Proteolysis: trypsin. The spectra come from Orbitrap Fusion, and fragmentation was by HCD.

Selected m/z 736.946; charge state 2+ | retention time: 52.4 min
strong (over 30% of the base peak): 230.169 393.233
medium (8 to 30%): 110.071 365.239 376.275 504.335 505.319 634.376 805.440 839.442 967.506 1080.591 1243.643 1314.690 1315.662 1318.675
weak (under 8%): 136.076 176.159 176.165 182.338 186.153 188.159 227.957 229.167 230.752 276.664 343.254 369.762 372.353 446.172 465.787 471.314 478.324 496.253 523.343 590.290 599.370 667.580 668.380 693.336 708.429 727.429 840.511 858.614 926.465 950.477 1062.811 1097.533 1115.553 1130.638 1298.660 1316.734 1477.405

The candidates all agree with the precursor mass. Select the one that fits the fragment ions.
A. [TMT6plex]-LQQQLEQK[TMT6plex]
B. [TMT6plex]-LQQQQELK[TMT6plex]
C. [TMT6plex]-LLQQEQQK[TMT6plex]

A, namely [TMT6plex]-LQQQLEQK[TMT6plex]. Matched b and y ion counts: 8 for A, 6 for B and 4 for C.

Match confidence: near certain
Peak labels:
376.275,y1
504.335,y2
1130.638,y7
343.254,b1
471.314,b2
599.370,b3
727.429,b4
840.511,b5
1080.591,b7-NH3
230.169,cleaved tag